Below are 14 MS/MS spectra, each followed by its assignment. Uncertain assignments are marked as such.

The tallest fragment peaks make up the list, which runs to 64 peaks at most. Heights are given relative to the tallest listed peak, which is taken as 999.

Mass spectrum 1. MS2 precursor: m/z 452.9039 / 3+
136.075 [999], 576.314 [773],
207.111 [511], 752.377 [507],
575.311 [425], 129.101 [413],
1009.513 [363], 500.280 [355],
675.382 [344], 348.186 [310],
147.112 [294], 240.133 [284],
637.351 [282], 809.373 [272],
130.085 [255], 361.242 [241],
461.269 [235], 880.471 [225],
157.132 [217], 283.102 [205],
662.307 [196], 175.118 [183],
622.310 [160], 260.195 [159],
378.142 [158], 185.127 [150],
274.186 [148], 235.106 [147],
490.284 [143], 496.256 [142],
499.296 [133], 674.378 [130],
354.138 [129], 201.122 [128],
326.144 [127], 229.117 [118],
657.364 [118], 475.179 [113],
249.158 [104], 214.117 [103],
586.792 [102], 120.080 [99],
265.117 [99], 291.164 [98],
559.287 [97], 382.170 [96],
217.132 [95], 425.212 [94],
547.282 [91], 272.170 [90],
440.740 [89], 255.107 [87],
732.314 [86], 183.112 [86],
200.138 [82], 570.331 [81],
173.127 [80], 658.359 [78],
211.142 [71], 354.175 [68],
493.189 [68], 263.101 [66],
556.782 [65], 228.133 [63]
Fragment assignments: nothing assigned
Peptide call: unassigned

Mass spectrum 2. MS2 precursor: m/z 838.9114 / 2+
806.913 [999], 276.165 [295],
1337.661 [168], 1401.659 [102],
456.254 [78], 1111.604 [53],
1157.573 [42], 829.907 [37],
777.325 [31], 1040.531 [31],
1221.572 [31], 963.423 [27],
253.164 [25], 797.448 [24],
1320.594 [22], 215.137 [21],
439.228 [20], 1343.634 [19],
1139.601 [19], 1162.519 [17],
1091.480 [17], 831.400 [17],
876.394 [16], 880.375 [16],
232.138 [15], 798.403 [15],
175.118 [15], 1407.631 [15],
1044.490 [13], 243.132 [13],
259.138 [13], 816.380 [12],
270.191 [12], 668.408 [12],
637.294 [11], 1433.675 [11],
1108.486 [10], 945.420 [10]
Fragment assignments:
806.913 precursor-CH4SO 2+
276.165 y2
1337.661 b12-CH4SO
1401.659 b12
456.254 b4
1111.604 a10
1157.573 y10-CH4SO
829.907 precursor-H2O 2+
1040.531 b9
1221.572 y10
253.164 b2-NH3
797.448 b7
439.228 b4-NH3
1343.634 y12-CH4SO
1139.601 b10
880.375 y7
175.118 y1
1407.631 y12
1044.490 y9-CH4SO
259.138 y2-NH3
816.380 y7-CH4SO
270.191 b2
668.408 b6
637.294 y5
1108.486 y9
945.420 y8-CH4SO
Peptide call: IRADIVENQ[Deamidated]VM[Oxidation]DTR - 80%; or IRADIVEN[Deamidated]QVM[Oxidation]DTR - 15%

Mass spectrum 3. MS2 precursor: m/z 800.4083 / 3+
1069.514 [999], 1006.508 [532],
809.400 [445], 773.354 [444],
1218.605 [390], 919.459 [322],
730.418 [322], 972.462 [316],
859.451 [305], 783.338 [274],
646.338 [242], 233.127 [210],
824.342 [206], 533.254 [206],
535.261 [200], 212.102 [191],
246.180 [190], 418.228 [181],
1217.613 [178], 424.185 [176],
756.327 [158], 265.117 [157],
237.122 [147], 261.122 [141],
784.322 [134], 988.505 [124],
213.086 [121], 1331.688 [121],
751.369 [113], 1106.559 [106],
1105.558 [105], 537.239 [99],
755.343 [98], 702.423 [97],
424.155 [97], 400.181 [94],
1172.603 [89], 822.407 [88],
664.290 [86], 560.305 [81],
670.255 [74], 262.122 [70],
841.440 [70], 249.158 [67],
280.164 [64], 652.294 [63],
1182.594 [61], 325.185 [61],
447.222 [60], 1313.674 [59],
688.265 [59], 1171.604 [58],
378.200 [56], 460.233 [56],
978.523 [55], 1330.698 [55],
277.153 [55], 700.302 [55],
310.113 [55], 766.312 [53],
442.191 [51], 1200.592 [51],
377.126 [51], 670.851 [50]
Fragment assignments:
1069.514 y9
809.400 y7
972.462 y8
859.451 b7
646.338 y6
233.127 PY-CO internal
533.254 y5
535.261 y9 2+
212.102 PN internal
246.180 y2
418.228 y4
1217.613 b10
424.185 PYY internal
261.122 PY internal
988.505 b8-H2O
560.305 b4
841.440 b7-H2O
249.158 YI-CO internal
652.294 PYYID internal
1182.594 y10
325.185 PNL internal
447.222 b3
1313.674 b11-NH3
1330.698 b11
277.153 YI internal
1200.592 b10-NH3
Peptide call: [Acetyl]-KFELGLEFPNLPYYIDGDVK - 70%; or something unlisted - 30%

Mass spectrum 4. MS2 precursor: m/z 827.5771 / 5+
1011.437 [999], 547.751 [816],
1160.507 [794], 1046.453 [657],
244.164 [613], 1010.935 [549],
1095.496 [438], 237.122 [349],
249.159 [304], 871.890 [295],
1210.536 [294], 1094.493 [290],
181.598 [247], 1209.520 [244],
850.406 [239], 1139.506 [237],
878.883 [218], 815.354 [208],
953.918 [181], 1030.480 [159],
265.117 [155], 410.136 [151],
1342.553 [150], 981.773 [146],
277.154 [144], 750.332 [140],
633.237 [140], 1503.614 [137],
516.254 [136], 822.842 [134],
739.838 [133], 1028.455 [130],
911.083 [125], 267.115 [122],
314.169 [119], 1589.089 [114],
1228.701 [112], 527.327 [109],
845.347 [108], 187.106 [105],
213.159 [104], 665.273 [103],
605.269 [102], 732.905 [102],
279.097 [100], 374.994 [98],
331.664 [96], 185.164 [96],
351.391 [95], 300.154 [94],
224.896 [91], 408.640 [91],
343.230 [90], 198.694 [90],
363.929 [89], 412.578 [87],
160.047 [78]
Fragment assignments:
1011.437 b17 2+ isotope
547.751 y9 2+
1160.507 b20 2+
1046.453 b18 2+
244.164 y2
1010.935 b17 2+
1095.496 b28 3+
237.122 a2
249.159 YL-CO internal
871.890 b15 2+
1094.493 y9
1209.520 y10
850.406 y7
1139.506 b10
815.354 b14 2+
265.117 b2
410.136 YMD internal
277.154 YL internal
633.237 PM[Oxidation]C[Carbamidomethyl]LD internal
1503.614 y12
314.169 DVV internal
213.159 VL internal
665.273 b6
605.269 y10 2+
279.097 YD internal
185.164 VL-CO internal
300.154 DAL internal
Peptide call: TYLN[Deamidated]GDHVTHPDFMLYDALDVVLYMDPM[Oxidation]C[Carbamidomethyl]LDAFPK - 80%; or TYLN[Deamidated]GDHVTHPDFMLYDALDVVLYMDP[Oxidation]MC[Carbamidomethyl]LDAFPK - 5%; or something unlisted - 15%

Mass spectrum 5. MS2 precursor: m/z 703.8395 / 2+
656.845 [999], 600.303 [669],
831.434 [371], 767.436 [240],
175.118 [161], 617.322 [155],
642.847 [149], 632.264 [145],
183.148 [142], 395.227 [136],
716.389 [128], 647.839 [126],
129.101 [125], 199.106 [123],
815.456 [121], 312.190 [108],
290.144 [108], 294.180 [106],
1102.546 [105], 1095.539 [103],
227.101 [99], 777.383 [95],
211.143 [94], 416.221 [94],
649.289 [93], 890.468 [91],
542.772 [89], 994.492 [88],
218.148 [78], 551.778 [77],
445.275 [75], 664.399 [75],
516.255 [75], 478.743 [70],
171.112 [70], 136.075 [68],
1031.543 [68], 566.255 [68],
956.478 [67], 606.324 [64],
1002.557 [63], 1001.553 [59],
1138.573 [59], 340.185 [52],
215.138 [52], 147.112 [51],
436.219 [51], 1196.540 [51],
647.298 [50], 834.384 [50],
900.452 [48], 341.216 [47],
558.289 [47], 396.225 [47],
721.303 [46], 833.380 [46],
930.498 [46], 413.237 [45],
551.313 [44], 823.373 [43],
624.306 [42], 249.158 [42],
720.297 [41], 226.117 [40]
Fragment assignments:
175.118 y1
183.148 a2
312.190 a3
290.144 y2
211.143 b2
340.185 b3
1196.540 y9
647.298 y10 2+
823.373 y6
Peptide call: LPEMLKM[Oxidation]FE[Dehydrated]DR - 25%; or something unlisted - 75%

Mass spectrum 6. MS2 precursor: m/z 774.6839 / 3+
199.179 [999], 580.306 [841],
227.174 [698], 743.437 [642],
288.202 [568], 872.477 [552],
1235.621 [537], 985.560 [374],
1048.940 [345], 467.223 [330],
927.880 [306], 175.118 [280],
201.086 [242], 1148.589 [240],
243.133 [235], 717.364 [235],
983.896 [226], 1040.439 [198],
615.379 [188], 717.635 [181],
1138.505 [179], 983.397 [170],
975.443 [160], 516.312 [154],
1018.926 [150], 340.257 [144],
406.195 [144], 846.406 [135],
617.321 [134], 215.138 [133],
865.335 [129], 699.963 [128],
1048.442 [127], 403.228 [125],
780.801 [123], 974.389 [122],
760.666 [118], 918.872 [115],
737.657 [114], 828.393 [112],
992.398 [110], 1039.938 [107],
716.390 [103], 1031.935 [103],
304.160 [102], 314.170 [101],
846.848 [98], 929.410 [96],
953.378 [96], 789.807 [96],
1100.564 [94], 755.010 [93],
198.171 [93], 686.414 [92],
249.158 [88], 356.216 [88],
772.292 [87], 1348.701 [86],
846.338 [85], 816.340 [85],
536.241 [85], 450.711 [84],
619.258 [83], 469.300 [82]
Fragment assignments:
199.179 a2
580.306 y4
227.174 b2
467.223 y3
175.118 y1
717.364 y5
1138.505 y8
975.443 y7
340.257 b3
406.195 LEY internal
846.406 y6
1048.442 y15 2+
828.393 y6-H2O
304.160 y2
356.216 LLE internal
469.300 b4
Peptide call: LLLEYLEEKYEEHLYER, carrying an iron(III) ion in place of three protons (+52.911 Da) at an undetermined site - 90%

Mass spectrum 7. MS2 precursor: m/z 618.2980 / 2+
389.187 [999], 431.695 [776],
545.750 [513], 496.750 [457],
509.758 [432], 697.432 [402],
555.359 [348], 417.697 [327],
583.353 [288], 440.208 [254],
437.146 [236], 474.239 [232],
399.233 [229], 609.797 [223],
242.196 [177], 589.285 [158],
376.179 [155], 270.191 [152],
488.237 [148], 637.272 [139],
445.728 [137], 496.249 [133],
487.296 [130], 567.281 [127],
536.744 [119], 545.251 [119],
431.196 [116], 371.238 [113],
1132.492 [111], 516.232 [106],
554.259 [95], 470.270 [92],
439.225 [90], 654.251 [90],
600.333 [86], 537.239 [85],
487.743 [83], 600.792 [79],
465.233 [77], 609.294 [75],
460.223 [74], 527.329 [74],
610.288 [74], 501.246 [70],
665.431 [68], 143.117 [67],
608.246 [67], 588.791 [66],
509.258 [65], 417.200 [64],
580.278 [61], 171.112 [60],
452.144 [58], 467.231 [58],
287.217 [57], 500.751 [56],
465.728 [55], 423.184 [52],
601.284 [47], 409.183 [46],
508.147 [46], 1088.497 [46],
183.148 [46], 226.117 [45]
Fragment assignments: nothing assigned
Peptide call: no confident match

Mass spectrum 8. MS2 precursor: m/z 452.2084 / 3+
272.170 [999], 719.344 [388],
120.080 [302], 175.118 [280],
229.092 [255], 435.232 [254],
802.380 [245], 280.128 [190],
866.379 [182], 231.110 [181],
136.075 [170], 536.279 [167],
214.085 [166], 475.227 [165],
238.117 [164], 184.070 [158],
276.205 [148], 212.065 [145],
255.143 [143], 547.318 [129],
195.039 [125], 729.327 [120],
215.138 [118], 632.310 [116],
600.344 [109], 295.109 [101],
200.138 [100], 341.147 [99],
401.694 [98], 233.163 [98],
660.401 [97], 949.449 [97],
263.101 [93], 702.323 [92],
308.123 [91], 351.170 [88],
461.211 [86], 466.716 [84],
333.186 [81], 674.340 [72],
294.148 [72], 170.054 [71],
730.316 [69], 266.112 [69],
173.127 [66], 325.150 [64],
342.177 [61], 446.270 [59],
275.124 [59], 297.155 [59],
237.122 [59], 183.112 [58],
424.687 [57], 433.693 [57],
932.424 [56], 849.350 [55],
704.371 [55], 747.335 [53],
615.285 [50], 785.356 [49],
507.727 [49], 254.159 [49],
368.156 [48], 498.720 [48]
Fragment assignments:
272.170 y2
719.344 y6
120.080 F immonium
175.118 y1
229.092 b2
435.232 y3
802.380 y7-CH4SO
866.379 y7
136.075 Y immonium
212.065 b2-NH3
255.143 y2-NH3
632.310 y5
295.109 FM[Oxidation] internal
401.694 y7-CH4SO 2+
949.449 y8-CH4SO
702.323 y6-NH3
351.170 y6-H2O 2+
325.150 b3-NH3
342.177 b3
424.687 y7-H2O 2+
433.693 y7 2+
849.350 y7-NH3
615.285 y5-NH3
254.159 y2-H2O
Peptide call: NNIFM[Oxidation]SNT[Dehydrated]YPR - 30%; or NNIFM[Oxidation]S[Dehydrated]NTYPR - 30%; or something unlisted - 40%

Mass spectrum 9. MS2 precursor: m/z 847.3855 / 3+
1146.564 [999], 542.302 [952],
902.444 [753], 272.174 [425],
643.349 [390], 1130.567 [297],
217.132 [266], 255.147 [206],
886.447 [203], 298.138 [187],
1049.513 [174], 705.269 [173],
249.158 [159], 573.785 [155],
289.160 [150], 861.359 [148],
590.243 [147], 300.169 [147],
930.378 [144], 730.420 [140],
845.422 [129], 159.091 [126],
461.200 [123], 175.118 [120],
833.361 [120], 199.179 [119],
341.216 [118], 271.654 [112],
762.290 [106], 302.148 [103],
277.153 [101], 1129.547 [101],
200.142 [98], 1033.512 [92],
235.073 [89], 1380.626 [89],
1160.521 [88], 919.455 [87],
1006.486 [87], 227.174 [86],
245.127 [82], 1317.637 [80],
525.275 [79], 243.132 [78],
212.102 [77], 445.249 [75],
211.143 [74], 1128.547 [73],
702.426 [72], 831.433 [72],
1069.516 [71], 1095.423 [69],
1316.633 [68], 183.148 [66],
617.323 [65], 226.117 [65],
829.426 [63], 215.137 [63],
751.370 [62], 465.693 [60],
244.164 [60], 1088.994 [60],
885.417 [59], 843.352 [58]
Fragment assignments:
1146.564 y10
542.302 y5
902.444 y8
272.174 a2
643.349 y6
217.132 PF-CO internal
298.138 PAE internal
1049.513 y9
705.269 PAEYED internal
573.785 y10 2+
289.160 y2
590.243 PAEYE internal
300.169 b2
845.422 y7
159.091 W immonium
461.200 PAEY internal
175.118 y1
271.654 y5 2+
302.148 PFG internal
1129.547 y10-H2O isotope
235.073 SM[Oxidation] internal
1380.626 y12
1160.521 b10
245.127 PF internal
1317.637 y12-CH4SO isotope
525.275 y5-NH3
445.249 y4
211.143 LP internal
1128.547 y10-H2O
1316.633 y12-CH4SO
183.148 LP-CO internal
885.417 y8-NH3
Peptide call: WLPAEYEDGVSM[Oxidation]PFGW[Oxidation]TPGVNR - 75%; or something unlisted - 25%

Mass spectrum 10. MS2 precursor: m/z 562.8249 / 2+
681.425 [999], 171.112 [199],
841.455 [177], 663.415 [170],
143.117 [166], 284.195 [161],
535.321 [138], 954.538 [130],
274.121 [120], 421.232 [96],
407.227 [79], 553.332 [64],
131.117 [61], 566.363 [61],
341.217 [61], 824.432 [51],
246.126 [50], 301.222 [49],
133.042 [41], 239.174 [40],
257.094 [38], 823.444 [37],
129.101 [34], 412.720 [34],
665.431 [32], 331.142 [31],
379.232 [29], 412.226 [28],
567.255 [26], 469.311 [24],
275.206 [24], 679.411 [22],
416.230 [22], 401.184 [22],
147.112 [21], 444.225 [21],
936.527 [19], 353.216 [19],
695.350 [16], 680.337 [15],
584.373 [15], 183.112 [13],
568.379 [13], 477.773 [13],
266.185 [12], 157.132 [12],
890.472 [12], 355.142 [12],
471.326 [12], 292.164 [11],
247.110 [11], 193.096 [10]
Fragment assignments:
681.425 y6
171.112 b2
841.455 y7
143.117 a2
284.195 b3
535.321 PP[Oxidation]PVK internal
954.538 y8
274.121 LC[Carbamidomethyl] internal
421.232 y7 2+
407.227 PP[Oxidation]PV internal
341.217 y6 2+
824.432 y7-NH3
246.126 LC[Carbamidomethyl]-CO internal
133.042 C(cam) immonium
129.101 y1-H2O
412.720 y7-NH3 2+
275.206 y2
416.230 a4
147.112 y1
444.225 b4
584.373 y5
477.773 y8 2+
266.185 b3-H2O
471.326 y4
Peptide call: AVLC[Carbamidomethyl]PP[Oxidation]PVKK - 55%; or AVLC[Carbamidomethyl]P[Oxidation]PPVKK - 10%; or AVLC[Carbamidomethyl]PPP[Oxidation]VKK - 5%; or something unlisted - 30%

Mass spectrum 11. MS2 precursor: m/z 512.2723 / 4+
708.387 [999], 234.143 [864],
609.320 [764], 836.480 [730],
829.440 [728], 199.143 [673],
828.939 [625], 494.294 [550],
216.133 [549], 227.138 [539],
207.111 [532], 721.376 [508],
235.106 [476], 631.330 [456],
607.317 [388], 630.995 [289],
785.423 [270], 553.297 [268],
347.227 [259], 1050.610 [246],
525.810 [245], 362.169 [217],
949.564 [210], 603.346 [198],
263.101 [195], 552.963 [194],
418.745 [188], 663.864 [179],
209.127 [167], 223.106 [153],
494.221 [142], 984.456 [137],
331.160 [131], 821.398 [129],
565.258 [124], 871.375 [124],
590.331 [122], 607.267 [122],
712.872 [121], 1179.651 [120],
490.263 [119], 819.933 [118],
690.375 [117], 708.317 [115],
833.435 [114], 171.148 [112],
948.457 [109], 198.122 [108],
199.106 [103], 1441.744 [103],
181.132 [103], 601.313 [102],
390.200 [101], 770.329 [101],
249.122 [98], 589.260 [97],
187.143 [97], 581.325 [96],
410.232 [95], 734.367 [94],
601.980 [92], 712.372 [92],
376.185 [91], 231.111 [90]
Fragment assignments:
708.387 y6
234.143 y2
609.320 y5
836.480 y7
829.440 y14 2+ isotope
199.143 a2
828.939 y14 2+
494.294 y4
216.133 y2-H2O
227.138 b2
207.111 AY-CO internal
721.376 y12 2+
235.106 AY internal
631.330 y16 3+ isotope
607.317 y15 3+
630.995 y16 3+
785.423 y13 2+
553.297 y14 3+ isotope
347.227 y3
1050.610 y9
525.810 y9 2+
362.169 VDF internal
949.564 y8
263.101 DF internal
552.963 y14 3+
418.745 y7 2+
663.864 y11 2+
209.127 b2-H2O
494.221 YSKD internal
331.160 SKD internal
590.331 y10 2+
712.872 y12-H2O 2+ isotope
1179.651 y10
490.263 KVDF internal
819.933 y14-H2O 2+
690.375 y6-H2O
1441.744 y12
390.200 b3
581.325 y10-H2O 2+
410.232 y7-NH3 2+
712.372 y12-H2O 2+
376.185 DFL internal
Peptide call: [Acetyl]-IAYSKDFETLKVDFLSK - 65%; or something unlisted - 35%

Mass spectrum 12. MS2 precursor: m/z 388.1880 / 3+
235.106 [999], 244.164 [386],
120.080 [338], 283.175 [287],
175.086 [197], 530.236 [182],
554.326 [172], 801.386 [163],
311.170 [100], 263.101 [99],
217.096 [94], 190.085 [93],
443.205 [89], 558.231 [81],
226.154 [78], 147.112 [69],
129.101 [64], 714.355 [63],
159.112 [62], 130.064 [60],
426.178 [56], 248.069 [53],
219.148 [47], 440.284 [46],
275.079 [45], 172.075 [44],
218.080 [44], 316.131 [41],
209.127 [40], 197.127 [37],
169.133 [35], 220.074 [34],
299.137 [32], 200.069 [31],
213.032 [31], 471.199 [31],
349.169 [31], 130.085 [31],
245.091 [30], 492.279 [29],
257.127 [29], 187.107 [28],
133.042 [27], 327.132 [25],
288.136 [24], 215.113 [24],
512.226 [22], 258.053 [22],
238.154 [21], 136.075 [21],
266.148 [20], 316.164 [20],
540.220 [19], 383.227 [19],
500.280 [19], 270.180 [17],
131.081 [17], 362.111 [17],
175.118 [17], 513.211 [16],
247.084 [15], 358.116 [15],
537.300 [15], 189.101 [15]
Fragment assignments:
235.106 a2
244.164 y2
120.080 F immonium
554.326 y5
801.386 y7
311.170 NT[Dehydrated]L internal
263.101 b2
226.154 y2-H2O
147.112 y1
129.101 y1-H2O
714.355 y6
159.112 VS-CO internal
248.069 SC[Carbamidomethyl] internal
440.284 y4
275.079 C[Carbamidomethyl]N internal
197.127 T[Dehydrated]L internal
169.133 T[Dehydrated]L-CO internal
220.074 SC[Carbamidomethyl]-CO internal
471.199 C[Carbamidomethyl]NT[Dehydrated]L internal
349.169 y6-NH3 2+
130.085 y1-NH3
245.091 b2-H2O
187.107 VS internal
133.042 C(cam) immonium
362.111 SC[Carbamidomethyl]N internal
247.084 C[Carbamidomethyl]N-CO internal
358.116 C[Carbamidomethyl]NT[Dehydrated] internal
537.300 y5-NH3
Peptide call: DFVSC[Carbamidomethyl]NT[Dehydrated]LPK - 85%; or something unlisted - 15%
Chemical formula: C51H79N13O16S; Monoisotopic mass: 1161.5488 Da

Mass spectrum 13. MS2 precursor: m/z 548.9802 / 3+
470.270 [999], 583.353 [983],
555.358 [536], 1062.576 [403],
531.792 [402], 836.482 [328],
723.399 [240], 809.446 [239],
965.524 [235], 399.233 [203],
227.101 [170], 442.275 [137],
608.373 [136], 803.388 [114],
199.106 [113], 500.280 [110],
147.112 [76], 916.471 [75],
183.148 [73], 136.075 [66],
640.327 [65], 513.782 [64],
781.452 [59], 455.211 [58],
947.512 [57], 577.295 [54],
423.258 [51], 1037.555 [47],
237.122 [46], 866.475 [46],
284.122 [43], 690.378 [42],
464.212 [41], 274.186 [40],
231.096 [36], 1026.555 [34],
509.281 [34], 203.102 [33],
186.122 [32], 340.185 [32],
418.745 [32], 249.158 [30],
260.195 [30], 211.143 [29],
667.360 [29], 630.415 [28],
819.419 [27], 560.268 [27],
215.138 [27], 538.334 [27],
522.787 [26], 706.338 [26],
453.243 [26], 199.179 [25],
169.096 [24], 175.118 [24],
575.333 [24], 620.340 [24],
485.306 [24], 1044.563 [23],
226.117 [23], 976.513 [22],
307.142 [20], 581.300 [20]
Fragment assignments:
470.270 b4
583.353 b5
555.358 a5
1062.576 y8
531.792 y8 2+
965.524 y7
399.233 b3
442.275 a4
803.388 PQIDK[Carboxymethyl]Y internal
147.112 y1
183.148 IP-CO internal
136.075 Y immonium
640.327 PQIDK[Carboxymethyl] internal
947.512 y7-H2O
423.258 y3
260.195 y2
211.143 IP internal
522.787 y8-H2O 2+
453.243 b4-NH3
1044.563 y8-H2O
226.117 PQ internal
Peptide call: RIEAIPQIDK[Carboxymethyl]YLK - 60%; or something unlisted - 40%

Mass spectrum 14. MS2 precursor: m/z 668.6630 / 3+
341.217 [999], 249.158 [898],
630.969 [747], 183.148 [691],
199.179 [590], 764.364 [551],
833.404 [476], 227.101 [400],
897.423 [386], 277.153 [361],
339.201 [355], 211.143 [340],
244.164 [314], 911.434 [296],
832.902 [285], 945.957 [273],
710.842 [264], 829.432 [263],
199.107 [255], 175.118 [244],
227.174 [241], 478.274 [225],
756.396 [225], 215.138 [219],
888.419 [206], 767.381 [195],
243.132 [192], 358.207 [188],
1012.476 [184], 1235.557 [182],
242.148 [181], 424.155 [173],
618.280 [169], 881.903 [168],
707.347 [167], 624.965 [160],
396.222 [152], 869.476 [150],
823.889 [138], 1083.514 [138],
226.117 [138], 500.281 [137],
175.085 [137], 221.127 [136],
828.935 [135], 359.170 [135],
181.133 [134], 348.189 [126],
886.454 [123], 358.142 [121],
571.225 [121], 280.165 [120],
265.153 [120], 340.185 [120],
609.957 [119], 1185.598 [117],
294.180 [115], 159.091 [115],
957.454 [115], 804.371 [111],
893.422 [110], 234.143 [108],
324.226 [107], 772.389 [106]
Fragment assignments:
630.969 y14 3+
183.148 a2
833.404 y12 2+ isotope
897.423 y13 2+
211.143 b2
832.902 y12 2+
945.957 y14 2+
710.842 y10 2+
888.419 y13-H2O 2+
767.381 y11 2+
1235.557 y9
618.280 y9 2+
823.889 y12-H2O 2+
358.142 PEM internal
340.185 b3
957.454 y7
772.389 b12-NH3 2+
Peptide call: LPEMLK[Carbamidomethyl]MFEDRLC[Carbamidomethyl]HK - 90%
Chemical formula: C87H142N24O24S3; Monoisotopic mass: 2002.9791 Da

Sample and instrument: The sample was prepared from Mus musculus. Sample conditions: material: neutrophils; treatment: fMLP; bait GST-Rac1-G15A; extract: GST-Rac1-G15A pull-down, high-pH reversed-phase fractions. The proteins underwent trypsin digestion. Setup: Orbitrap Fusion Lumos, HCD.